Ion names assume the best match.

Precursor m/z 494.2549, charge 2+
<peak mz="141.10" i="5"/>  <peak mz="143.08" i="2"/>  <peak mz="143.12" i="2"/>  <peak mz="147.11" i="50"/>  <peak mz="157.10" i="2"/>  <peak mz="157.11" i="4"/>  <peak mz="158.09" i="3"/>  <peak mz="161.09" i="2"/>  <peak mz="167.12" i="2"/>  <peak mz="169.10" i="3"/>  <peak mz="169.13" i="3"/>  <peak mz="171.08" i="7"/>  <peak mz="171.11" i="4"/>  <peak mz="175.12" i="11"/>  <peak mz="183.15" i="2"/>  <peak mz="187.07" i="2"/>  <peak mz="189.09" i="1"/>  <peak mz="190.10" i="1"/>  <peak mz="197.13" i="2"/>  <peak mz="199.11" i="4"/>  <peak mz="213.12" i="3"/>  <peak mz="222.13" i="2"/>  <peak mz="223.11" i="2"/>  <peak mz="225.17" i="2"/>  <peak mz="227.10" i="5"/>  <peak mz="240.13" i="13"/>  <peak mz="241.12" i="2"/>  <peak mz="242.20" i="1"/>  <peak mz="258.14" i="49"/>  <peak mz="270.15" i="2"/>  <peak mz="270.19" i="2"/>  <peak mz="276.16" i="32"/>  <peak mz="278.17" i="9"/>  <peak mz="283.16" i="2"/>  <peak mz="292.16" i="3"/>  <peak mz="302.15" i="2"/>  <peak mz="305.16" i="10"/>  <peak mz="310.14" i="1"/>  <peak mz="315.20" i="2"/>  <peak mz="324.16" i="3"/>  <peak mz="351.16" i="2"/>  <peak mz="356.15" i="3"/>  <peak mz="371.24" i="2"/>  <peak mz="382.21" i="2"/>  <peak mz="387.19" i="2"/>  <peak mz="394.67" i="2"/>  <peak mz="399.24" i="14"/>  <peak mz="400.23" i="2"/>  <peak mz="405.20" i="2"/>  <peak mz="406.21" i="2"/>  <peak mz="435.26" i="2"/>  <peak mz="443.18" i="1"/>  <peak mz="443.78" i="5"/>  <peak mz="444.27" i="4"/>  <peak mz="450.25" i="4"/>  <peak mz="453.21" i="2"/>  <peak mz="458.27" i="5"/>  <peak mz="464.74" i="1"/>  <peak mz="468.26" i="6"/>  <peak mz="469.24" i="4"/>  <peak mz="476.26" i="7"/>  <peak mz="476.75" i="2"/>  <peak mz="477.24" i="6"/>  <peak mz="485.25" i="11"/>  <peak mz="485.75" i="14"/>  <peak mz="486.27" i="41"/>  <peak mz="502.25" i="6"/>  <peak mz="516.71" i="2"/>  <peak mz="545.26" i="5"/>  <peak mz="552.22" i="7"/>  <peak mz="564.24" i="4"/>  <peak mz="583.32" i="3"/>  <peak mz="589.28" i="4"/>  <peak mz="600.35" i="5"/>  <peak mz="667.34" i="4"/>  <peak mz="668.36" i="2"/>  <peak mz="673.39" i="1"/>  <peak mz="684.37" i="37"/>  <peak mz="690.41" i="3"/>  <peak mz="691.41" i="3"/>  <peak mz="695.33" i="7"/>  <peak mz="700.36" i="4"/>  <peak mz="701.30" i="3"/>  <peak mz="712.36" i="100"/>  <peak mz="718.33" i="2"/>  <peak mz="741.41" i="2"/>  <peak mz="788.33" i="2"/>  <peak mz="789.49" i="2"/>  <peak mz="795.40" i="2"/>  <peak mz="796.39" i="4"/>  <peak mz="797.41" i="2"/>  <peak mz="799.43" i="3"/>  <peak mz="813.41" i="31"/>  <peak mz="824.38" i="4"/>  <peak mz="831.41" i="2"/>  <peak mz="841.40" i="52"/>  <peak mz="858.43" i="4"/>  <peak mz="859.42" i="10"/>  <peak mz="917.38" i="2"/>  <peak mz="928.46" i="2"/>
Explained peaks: 147.11 [y(1)+], 276.16 [y(2)+], 405.20 [y(3)+], 502.25 [y(4)+], 589.28 [y(5)+], 718.33 [y(6)+], 831.41 [y(7)+], 270.19 [b(2)+], 399.24 [b(3)+], 486.27 [b(4)+], 583.32 [b(5)+], 292.16 [b(5)++], 712.36 [b(6)+], 841.40 [b(7)+], 258.14 [y(2)-H2O+], 387.19 [y(3)-H2O+], 701.30 [y(6)-NH3+], 382.21 [b(3)-NH3+], 468.26 [b(4)-H2O+], 469.24 [b(4)-NH3+], 283.16 [b(5)-H2O++], 695.33 [b(6)-NH3+], 824.38 [b(7)-NH3+], 242.20 [a(2)+], 371.24 [a(3)+], 458.27 [a(4)+], 684.37 [a(6)+], 813.41 [a(7)+], 485.25 [parent-H2O++], 485.75 [parent-NH3++], 199.11 [internal-PE-CO], 227.10 [internal-PE], 356.15 [internal-PEE], 443.18 [internal-ESPE]
First choice: RIESPEEK, fairly high
Backbone bonds with an ion: 7 of 7
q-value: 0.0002
Organism: Mus musculus
Order not fixed by the main ion series: none

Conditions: The analysed material came from Mus musculus. The study asks how loss of the intracellular protein disulphide isomerase ERp5 (Pdia6) affects platelet ER stress and secretion, using mice with a platelet-specific ERp5 knockout (Pf4Cre+/ERp5fl/fl) and wild-type controls. Platelet lysates and thrombin-activated releasates were profiled by label-free proteomics. Recorded for this sample: genotype: wild type; material: platelet releasate; treatment: thrombin 0.5 U/ml; time: 5 min; sex: male. Peptides were produced with trypsin as the protease. Instrument = Q Exactive HF; fragmentation = HCD.